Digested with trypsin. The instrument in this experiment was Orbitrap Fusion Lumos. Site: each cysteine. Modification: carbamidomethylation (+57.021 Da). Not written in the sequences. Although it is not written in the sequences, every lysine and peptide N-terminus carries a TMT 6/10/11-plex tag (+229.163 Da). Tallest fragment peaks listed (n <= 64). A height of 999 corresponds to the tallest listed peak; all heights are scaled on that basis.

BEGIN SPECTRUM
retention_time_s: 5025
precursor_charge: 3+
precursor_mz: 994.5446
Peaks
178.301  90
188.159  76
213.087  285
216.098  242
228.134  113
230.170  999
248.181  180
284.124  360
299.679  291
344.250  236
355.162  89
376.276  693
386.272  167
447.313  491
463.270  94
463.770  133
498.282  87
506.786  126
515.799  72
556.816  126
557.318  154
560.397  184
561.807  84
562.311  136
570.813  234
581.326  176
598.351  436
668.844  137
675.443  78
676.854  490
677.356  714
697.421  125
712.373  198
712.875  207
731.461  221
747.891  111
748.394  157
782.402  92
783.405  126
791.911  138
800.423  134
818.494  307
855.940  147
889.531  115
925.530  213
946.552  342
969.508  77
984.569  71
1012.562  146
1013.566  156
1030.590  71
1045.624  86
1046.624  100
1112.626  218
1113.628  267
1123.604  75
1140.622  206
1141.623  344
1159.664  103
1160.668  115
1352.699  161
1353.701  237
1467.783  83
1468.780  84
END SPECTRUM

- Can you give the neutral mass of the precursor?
  A neutral mass of 2980.612 Da follows from (m/z − 1.00728) × 3.

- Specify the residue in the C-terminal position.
  K (lysine).

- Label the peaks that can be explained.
  376.276 y1 +K, 447.313 y2 +A, 560.397 y3 +L, 731.461 y5 +GN, 818.494 y6 +S, 889.531 y7 +A, 946.552 y8 +G, 1045.624 y9 +V, 1159.664 y10 +N, 386.272 b1 +R, 598.351 b3 +PD, 299.679 b3²⁺, 697.421 b4 +V, 925.530 b6 +VE, 463.270 b6²⁺, 1012.562 b7 +S, 506.786 b7²⁺, 1140.622 b8 +Q, 570.813 b8²⁺, 1352.699 b10 +PD, 676.854 b10²⁺, 712.373 b11²⁺ +A, 747.891 b12²⁺ +A, 581.326 b3-NH3, 1123.604 b8-NH3, 561.807 b8-H2O²⁺, 782.402 b13-H2O²⁺, 984.569 a7, 1112.626 a8, 213.087 int PD, 216.098 int SQ, 228.134 int LN, 284.124 int PDA, 355.162 int PDAA, 230.170 tag ion, 677.356 b10²⁺ iso1, 712.875 b11²⁺ iso1, 748.394 b12²⁺ iso1, 1013.566 b7 iso1, 1046.624 y9 iso1, 1113.628 a8 iso1, 1160.668 y10 iso1, 1353.701 b10 iso1

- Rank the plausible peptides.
  RPDVVESQPDAASQLNVGASGNLAK 0.99

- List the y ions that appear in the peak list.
  y1, y2, y3, y5, y6, y7, y8, y9 and y10.

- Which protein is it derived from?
  Methionine adenosyltransferase 2 subunit beta (Mat2b, Q99LB6), residues 98 to 122.

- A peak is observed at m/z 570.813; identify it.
  Ion b8²⁺ is the peak at m/z 570.813: the first 8 residues (RPDVVESQ), charge 2+.